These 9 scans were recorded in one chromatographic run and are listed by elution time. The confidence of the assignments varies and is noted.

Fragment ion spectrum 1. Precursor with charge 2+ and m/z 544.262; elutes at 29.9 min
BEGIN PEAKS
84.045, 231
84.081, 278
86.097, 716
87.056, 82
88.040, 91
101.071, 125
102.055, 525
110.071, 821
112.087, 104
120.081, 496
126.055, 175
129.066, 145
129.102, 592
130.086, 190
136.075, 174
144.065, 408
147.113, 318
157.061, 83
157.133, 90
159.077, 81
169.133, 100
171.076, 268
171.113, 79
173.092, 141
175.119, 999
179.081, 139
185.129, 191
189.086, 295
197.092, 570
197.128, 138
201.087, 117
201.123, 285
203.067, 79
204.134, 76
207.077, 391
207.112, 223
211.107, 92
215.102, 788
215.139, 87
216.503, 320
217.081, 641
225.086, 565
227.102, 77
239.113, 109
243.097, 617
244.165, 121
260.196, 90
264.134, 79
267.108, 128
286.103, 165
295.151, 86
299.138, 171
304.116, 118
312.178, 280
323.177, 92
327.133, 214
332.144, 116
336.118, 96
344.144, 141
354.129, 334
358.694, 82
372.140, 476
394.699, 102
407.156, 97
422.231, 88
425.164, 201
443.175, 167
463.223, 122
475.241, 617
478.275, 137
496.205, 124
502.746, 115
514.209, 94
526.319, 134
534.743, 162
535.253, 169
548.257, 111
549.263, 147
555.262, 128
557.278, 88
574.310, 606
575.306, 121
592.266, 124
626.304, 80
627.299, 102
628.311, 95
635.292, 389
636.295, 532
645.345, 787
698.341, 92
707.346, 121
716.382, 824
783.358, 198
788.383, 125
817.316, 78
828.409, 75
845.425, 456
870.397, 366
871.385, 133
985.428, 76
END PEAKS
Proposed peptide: [Acetyl]-EAEAAVYHR
Probability: 55%
Peaks accounted for:
* 84.045 = E-H2O immonium
* 102.055 = E immonium
* 110.071 = H immonium
* 112.087 = R-NH3 immonium
* 136.075 = Y immonium
* 144.065 = a1
* 171.113 = int AV
* 173.092 = int AE-CO
* 175.119 = y1
* 201.087 = int AE
* 215.102 = a2
* 225.086 = b2-H2O
* 243.097 = b2
* 295.151 = y2-NH3
* 312.178 = y2
* 323.177 = y5²⁺
* 344.144 = a3
* 354.129 = b3-H2O
* 358.694 = y6²⁺
* 372.140 = b3
* 425.164 = b4-H2O
* 443.175 = b4
* 475.241 = y3
* 496.205 = b5-H2O
* 514.209 = b5
* 535.253 = precursor-H2O²⁺
* 557.278 = y4-NH3
* 574.310 = y4
* 645.345 = y5
* 716.382 = y6
* 845.425 = y7

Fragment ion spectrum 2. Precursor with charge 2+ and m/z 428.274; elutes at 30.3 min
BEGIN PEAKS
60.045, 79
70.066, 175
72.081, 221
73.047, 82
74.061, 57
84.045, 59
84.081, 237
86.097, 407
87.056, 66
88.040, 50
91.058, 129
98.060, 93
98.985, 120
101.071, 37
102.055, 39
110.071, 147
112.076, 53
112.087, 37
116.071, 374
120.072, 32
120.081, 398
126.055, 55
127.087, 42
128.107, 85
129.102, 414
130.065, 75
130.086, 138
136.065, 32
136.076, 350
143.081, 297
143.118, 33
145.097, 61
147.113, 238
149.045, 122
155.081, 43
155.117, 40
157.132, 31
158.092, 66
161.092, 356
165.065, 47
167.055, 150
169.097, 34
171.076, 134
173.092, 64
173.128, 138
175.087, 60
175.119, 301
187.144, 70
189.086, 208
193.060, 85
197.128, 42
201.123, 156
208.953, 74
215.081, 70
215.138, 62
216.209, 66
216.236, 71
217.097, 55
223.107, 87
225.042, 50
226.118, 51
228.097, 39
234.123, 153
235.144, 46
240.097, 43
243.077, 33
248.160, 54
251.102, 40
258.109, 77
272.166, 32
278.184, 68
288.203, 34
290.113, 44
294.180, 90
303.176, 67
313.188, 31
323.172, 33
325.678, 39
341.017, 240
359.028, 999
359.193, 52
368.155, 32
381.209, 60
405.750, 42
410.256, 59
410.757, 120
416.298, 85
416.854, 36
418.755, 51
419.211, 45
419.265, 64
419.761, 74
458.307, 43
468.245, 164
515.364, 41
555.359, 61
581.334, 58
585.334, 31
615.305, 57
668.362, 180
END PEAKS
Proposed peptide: [Acetyl]-QGLVIRK
Probability: 45%
Peaks accounted for:
* 72.081 = V immonium
* 84.045 = Q-NH3 immonium
* 84.081 = K-NH3 immonium
* 86.097 = L/I immonium
* 101.071 = Q immonium
* 112.087 = R-NH3 immonium
* 129.102 = y1-H2O
* 130.086 = y1-NH3
* 143.081 = a1
* 147.113 = y1
* 171.076 = b1
* 228.097 = b2
* 313.188 = a3
* 323.172 = b3-H2O
* 416.298 = y3
* 419.265 = precursor-H2O²⁺
* 419.761 = precursor-NH3²⁺
* 515.364 = y4

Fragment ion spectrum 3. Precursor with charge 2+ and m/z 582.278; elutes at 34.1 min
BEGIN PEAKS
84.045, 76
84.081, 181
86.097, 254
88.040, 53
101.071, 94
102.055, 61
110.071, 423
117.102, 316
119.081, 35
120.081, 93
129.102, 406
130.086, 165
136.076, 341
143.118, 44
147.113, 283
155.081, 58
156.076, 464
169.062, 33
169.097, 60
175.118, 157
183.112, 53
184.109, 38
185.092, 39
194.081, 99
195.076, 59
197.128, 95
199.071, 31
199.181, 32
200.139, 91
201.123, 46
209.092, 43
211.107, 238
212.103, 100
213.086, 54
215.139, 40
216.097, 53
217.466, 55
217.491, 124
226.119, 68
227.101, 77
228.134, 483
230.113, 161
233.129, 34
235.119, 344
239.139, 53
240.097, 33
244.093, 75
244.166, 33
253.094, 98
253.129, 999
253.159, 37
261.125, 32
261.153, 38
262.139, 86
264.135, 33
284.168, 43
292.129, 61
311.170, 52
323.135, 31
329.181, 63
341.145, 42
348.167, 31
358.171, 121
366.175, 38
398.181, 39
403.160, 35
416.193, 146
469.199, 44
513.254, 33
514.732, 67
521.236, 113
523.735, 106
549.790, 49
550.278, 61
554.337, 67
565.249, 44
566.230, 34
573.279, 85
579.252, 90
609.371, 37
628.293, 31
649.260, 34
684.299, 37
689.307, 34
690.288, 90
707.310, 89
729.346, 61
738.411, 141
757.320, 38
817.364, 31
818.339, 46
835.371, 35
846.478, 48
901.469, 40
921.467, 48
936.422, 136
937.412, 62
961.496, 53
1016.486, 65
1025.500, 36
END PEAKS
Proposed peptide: VQTQQYYPH
Probability: 99%
Peaks accounted for:
* 84.045 = Q-NH3 immonium
* 101.071 = Q immonium
* 110.071 = H immonium
* 136.076 = Y immonium
* 156.076 = y1
* 200.139 = a2
* 211.107 = b2-NH3
* 228.134 = b2
* 235.119 = y2-H2O
* 253.129 = y2
* 311.170 = b3-H2O
* 329.181 = b3
* 358.171 = int QTQ
* 398.181 = y3-H2O
* 416.193 = y3
* 521.236 = int TQQY
* 523.735 = y8-H2O²⁺
* 579.252 = y4
* 690.288 = y5-NH3
* 707.310 = y5
* 818.339 = y6-NH3
* 835.371 = y6
* 936.422 = y7

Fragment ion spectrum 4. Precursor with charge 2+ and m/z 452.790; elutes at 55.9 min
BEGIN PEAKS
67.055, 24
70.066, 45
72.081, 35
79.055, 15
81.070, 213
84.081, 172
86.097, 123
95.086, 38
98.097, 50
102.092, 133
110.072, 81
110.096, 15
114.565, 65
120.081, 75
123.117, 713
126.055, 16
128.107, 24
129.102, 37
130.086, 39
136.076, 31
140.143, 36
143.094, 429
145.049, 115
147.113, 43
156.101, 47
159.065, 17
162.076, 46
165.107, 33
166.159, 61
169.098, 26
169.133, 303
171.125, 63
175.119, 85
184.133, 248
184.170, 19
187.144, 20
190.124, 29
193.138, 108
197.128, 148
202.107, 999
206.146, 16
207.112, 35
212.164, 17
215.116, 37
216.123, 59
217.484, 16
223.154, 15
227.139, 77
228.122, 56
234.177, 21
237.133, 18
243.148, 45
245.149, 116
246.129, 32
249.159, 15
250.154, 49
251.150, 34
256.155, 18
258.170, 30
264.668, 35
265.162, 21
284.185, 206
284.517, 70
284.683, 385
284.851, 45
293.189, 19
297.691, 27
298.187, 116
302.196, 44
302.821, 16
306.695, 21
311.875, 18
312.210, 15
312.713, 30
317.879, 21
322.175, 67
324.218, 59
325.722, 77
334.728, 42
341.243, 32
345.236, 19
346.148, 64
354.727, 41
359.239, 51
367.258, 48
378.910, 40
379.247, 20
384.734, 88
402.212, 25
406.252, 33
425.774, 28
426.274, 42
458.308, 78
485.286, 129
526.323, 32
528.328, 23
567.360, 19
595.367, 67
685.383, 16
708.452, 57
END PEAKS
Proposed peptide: [Delta:H(2)C(2)]-AVLHVALR
Probability: 35%
Peaks accounted for:
* 70.066 = a1
* 72.081 = V immonium
* 86.097 = L/I immonium
* 110.072 = H immonium
* 169.133 = a2
* 175.119 = y1
* 197.128 = b2
* 264.668 = b5-H2O²⁺
* 298.187 = y5²⁺
* 354.727 = y6²⁺
* 359.239 = y3
* 458.308 = y4
* 528.328 = b5-H2O
* 595.367 = y5
* 708.452 = y6

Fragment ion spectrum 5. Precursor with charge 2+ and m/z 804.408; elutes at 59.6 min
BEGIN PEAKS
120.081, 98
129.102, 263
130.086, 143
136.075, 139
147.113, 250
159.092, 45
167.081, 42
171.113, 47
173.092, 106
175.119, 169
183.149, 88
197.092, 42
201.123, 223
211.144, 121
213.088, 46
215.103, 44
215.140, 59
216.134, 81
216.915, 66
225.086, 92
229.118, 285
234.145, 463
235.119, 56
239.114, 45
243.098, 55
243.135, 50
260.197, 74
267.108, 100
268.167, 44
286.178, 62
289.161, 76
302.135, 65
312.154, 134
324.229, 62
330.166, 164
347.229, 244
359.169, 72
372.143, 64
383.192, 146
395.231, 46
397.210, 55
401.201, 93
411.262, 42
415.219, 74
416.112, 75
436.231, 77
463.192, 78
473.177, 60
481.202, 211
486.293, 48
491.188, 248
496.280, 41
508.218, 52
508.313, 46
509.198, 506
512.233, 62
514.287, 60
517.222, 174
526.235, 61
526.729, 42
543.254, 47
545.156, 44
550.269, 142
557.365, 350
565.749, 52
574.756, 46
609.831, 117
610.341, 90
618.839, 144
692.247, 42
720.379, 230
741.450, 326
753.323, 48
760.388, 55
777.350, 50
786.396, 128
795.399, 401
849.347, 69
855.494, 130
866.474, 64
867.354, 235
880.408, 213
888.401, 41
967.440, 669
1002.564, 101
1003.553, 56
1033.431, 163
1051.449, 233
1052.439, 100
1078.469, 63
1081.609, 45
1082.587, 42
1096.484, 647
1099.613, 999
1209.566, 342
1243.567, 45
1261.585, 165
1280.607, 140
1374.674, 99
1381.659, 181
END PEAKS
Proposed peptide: [Acetyl]-EAEHPFNPSPLLSK
Probability: 55%
Peaks accounted for:
* 120.081 = F immonium
* 129.102 = y1-H2O
* 130.086 = y1-NH3
* 147.113 = y1
* 183.149 = int PL-CO
* 201.123 = int LS
* 211.144 = int PL
* 215.103 = a2
* 216.134 = y2-H2O
* 225.086 = b2-H2O
* 234.145 = y2
* 235.119 = int HP
* 239.114 = int EH-CO
* 243.098 = b2
* 267.108 = int EH
* 324.229 = int PLL
* 347.229 = y3
* 359.169 = int PFN
* 372.143 = b3
* 395.231 = int PSPL
* 411.262 = int SPLL
* 481.202 = a4
* 491.188 = b4-H2O
* 508.313 = int PSPLL
* 509.198 = b4
* 517.222 = b9-H2O²⁺
* 526.235 = b9²⁺
* 543.254 = int PFNPS
* 557.365 = y5
* 565.749 = b10-H2O²⁺
* 574.756 = b10²⁺
* 609.831 = y11-H2O²⁺
* 618.839 = y11²⁺
* 741.450 = y7
* 753.323 = b6
* 795.399 = precursor-H2O²⁺
* 849.347 = b7-H2O
* 855.494 = y8
* 867.354 = b7
* 1002.564 = y9
* 1033.431 = b9-H2O
* 1051.449 = b9
* 1081.609 = y10-H2O
* 1082.587 = y10-NH3
* 1099.613 = y10
* 1243.567 = b11-H2O
* 1261.585 = b11
* 1374.674 = b12

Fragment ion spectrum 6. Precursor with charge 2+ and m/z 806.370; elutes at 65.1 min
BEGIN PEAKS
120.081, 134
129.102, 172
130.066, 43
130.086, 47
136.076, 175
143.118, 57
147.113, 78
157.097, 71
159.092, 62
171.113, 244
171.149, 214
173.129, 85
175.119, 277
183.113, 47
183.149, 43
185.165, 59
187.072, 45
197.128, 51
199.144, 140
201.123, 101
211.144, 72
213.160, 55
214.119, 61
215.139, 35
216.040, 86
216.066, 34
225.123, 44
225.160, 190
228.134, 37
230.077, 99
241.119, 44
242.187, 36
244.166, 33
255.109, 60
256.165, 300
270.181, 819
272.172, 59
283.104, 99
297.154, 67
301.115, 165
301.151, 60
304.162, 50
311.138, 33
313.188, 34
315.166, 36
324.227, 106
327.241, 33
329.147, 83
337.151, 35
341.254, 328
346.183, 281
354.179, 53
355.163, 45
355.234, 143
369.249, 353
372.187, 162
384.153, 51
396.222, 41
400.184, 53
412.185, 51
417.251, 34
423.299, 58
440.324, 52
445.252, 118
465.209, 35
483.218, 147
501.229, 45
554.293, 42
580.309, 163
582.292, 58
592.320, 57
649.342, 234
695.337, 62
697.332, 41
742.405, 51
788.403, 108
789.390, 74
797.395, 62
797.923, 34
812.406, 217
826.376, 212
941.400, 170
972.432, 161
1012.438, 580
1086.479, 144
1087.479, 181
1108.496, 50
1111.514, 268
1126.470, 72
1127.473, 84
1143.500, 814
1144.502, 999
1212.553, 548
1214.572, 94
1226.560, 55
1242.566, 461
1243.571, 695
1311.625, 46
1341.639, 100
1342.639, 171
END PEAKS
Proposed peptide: AN[Deamidated]GGVTVADMDYIER
Probability: 98%
Peaks accounted for:
* 136.076 = Y immonium
* 175.119 = y1
* 187.072 = b2
* 214.119 = int GGV
* 230.077 = int N[Deamidated]GG
* 283.104 = b4-H2O
* 301.115 = b4
* 304.162 = y2
* 315.166 = int GGVT
* 329.147 = int N[Deamidated]GGV
* 372.187 = a5
* 400.184 = b5
* 417.251 = y3
* 483.218 = b6-H2O
* 501.229 = b6
* 580.309 = y4
* 582.292 = b7-H2O
* 695.337 = y5
* 826.376 = y6
* 941.400 = y7
* 1012.438 = y8
* 1111.514 = y9
* 1212.553 = y10
* 1311.625 = y11

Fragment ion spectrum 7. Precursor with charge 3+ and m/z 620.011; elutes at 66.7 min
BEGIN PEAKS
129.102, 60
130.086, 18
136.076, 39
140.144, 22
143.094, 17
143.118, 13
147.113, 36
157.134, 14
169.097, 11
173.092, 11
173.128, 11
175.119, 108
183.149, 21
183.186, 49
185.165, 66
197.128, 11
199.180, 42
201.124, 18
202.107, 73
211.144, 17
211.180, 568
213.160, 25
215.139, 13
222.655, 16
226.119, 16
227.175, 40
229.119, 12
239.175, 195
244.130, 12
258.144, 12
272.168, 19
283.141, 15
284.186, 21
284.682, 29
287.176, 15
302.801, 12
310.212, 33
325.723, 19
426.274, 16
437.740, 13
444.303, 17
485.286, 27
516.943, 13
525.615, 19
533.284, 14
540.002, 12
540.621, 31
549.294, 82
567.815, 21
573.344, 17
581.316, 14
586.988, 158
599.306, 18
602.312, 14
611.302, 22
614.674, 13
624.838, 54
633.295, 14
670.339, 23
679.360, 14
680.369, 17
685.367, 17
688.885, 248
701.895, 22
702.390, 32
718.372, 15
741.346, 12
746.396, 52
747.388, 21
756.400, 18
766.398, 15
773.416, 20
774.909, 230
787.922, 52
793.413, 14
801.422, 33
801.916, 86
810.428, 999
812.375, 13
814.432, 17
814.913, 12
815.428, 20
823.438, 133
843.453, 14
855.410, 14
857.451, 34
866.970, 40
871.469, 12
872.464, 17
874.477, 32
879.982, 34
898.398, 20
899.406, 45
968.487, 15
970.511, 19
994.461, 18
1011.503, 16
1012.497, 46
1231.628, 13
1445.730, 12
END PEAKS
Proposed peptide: [Delta:H(2)C(2)]-VLAGDKNFITAEELRR
Probability: 85%
Peaks accounted for:
* 173.092 = int TA
* 175.119 = y1
* 197.128 = int IT-H2O
* 211.180 = a2
* 215.139 = int IT
* 222.655 = y3²⁺
* 239.175 = b2
* 244.130 = int DK
* 287.176 = y4²⁺
* 310.212 = b3
* 437.740 = y7²⁺
* 444.303 = y3
* 516.943 = y13³⁺
* 540.621 = y14³⁺
* 567.815 = y9²⁺
* 573.344 = y4
* 624.838 = y10²⁺
* 680.369 = y11-NH3²⁺
* 685.367 = y5-NH3
* 688.885 = y11²⁺
* 702.390 = y5
* 746.396 = y12²⁺
* 756.400 = y6-NH3
* 766.398 = y13-NH3²⁺
* 774.909 = y13²⁺
* 801.422 = y14-H2O²⁺
* 801.916 = y14-NH3²⁺
* 810.428 = y14²⁺
* 857.451 = y7-NH3
* 866.970 = y15²⁺
* 871.469 = b8
* 874.477 = y7

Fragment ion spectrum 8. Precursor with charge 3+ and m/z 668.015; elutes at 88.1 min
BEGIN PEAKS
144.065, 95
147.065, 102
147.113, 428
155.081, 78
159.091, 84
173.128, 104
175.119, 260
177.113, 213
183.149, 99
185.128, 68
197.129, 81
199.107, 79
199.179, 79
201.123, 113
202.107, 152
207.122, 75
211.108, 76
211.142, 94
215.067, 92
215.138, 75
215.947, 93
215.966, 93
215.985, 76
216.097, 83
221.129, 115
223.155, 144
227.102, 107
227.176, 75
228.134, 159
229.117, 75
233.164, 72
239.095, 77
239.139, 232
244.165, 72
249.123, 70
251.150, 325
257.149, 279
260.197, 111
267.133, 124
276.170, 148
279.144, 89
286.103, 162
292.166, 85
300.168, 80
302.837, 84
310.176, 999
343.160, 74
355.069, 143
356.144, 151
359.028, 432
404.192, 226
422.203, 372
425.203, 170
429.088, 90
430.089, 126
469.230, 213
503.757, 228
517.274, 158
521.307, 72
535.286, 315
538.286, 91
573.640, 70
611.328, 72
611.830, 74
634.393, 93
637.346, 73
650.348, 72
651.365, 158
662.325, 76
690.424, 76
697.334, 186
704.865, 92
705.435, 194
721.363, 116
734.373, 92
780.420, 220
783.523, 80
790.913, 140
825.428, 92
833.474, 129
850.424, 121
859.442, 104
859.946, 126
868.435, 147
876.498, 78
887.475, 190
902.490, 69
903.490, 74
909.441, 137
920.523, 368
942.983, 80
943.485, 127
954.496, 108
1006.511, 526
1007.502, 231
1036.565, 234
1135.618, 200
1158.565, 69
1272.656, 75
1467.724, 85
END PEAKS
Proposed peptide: [Acetyl]-EIHLWFKPEELIDYK
Probability: 80%
Peaks accounted for:
* 144.065 = a1
* 147.113 = y1
* 159.091 = W immonium
* 257.149 = a2
* 267.133 = b2-H2O
* 292.166 = y2-H2O
* 310.176 = y2
* 356.144 = int PEE
* 404.192 = b3-H2O
* 422.203 = b3
* 425.203 = y3
* 469.230 = int PEEL
* 503.757 = y8²⁺
* 517.274 = b4-H2O
* 535.286 = b4
* 538.286 = y4
* 651.365 = y5
* 697.334 = int PEELID
* 721.363 = b5
* 734.373 = y11²⁺
* 780.420 = y6
* 790.913 = y12²⁺
* 850.424 = b6-H2O
* 859.442 = y13²⁺
* 859.946 = y13²⁺+i
* 868.435 = b6
* 909.441 = y7
* 1006.511 = y8

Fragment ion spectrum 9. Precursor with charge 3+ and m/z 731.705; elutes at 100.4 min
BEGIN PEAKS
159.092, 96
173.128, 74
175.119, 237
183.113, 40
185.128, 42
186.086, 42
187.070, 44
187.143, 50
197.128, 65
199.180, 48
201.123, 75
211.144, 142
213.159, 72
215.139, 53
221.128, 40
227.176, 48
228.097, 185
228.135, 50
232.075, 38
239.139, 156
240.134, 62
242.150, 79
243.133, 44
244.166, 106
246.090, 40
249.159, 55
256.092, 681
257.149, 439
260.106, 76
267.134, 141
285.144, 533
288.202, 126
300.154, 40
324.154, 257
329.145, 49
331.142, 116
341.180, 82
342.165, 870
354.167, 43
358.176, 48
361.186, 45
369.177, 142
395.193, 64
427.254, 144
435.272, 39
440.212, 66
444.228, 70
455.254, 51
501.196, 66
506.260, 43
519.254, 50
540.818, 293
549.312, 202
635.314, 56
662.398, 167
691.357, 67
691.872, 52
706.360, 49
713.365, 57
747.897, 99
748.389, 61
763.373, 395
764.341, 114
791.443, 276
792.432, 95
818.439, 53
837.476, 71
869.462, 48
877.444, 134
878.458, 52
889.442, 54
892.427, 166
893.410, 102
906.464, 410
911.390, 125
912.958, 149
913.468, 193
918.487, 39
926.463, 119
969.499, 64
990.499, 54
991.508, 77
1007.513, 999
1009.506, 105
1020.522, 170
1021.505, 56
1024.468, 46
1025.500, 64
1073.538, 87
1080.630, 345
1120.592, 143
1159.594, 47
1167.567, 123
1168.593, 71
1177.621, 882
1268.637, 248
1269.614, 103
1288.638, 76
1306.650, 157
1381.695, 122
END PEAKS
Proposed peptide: [Delta:H(2)C(2)]-DNIAC[Carbamidomethyl]VILTFKEPFGTEGR
Probability: 85%
Peaks accounted for:
* 175.119 = y1
* 228.097 = a2
* 256.092 = b2
* 331.142 = int AC[Carbamidomethyl]V
* 341.180 = a3
* 361.186 = y3
* 369.177 = b3
* 440.212 = b4
* 444.228 = y4-H2O
* 506.260 = int TFKE
* 519.254 = y5
* 691.357 = y12²⁺
* 747.897 = y13²⁺
* 763.373 = y7
* 877.444 = y15²⁺
* 892.427 = y8
* 912.958 = y16²⁺
* 913.468 = y16²⁺+i
* 969.499 = y17²⁺
* 1009.506 = b9-NH3
* 1020.522 = y9
* 1167.567 = y10
* 1268.637 = y11
* 1381.695 = y12

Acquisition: The sample under study is from Mus musculus. Sample details: strain: C57BL/6; material: jejunum enterocytes. Digestion: trypsin. Note that fragmentation was by HCD.